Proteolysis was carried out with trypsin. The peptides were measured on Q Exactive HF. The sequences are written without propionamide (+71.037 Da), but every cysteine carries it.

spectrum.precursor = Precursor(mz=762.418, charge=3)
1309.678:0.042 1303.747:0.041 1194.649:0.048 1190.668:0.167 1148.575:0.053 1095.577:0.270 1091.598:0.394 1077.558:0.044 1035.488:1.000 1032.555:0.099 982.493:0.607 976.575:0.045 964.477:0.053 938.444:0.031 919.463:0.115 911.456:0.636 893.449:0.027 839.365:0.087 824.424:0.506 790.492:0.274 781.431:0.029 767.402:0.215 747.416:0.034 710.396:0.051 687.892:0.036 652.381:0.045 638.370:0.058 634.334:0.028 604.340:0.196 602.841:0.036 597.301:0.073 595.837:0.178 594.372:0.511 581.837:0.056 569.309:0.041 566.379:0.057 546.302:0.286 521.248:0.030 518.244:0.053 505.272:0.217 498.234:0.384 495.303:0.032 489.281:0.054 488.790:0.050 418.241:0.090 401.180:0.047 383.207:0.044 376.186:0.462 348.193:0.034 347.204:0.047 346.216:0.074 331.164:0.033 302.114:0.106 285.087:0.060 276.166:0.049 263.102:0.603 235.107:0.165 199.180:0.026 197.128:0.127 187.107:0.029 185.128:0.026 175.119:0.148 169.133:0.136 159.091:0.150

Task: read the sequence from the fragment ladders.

With a charge of 3+, the precursor at m/z 762.418 amounts to 2284.232 Da as a neutral molecule.

y ladder as read from the C-terminus, with water plus a proton (19.018) as the base:
y1 175.119: +156.101 = R
y2 276.166: +101.047 = T
y3 347.204: +71.038 = A
y4 418.241: +71.037 = A
y5 505.272: +87.031 = S
y6 604.340: +99.068 = V
y7 767.402: +163.062 = Y
y8 824.424: +57.022 = G
y9 911.456: +87.032 = S
y10 982.493: +71.037 = A
y11 1095.577: +113.084 = L/I
y12 1194.649: +99.072 = V
y13 1309.678: +115.029 = D
Subtracting the last y ion from MH+: 975.56 = a gap that this step does not resolve

b series read N-terminus first; origin at a proton (1.007):
b ion 495.303: +494.296 = a gap that this step does not resolve
b ion 594.372: +99.069 = V
b ion 790.492: +196.120 = maybe P + V; order not shown
b ion 976.575: +186.083 = W
b ion 1091.598: +115.023 = D
b ion 1190.668: +99.070 = V
b ion 1303.747: +113.079 = L/I

From these steps alone: [494.296 Da]V[196.120 Da]WDVLASGYVSAATR. Each L may be isoleucine.

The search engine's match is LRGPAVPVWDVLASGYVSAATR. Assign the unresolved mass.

LRGPA accounts for the 494.296 gap (calc. 494.297).
PV accounts for the 196.120 gap (calc. 196.121).
Whole peptide: calculated 2284.233 Da, measured 2284.232.

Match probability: 0.99
Peak annotations: 175.12 y1, 276.17 y2, 347.20 y3, 418.24 y4, 505.27 y5, 604.34 y6, 767.40 y7, 824.42 y8, 911.46 y9, 982.49 y10, 1095.58 y11, 1194.65 y12, 1309.68 y13, 495.30 b5, 594.37 b6, 346.22 b7^2, 790.49 b8, 976.58 b9, 488.79 b9^2, 1091.60 b10, 546.30 b10^2, 1190.67 b11, 595.84 b11^2, 1303.75 b12, 652.38 b12^2, 687.89 b13^2, 893.45 y9-18, 964.48 y10-18, 1077.56 y11-18, 566.38 a6, 169.13 int VP-28, 185.13 int LA, 187.11 int VS, 197.13 int VP, 302.11 int WD, 383.21 int PVW, 401.18 int VWD, 498.23 int PVWD, 597.30 int PVWDV, 159.09 imm. W
Looks chimeric with: DFLIPVAWYEDR/2 at m/z 762.38, with 263.10 b2, 376.19 b3, 839.37 y6, 1035.49 y8, 1148.58 y9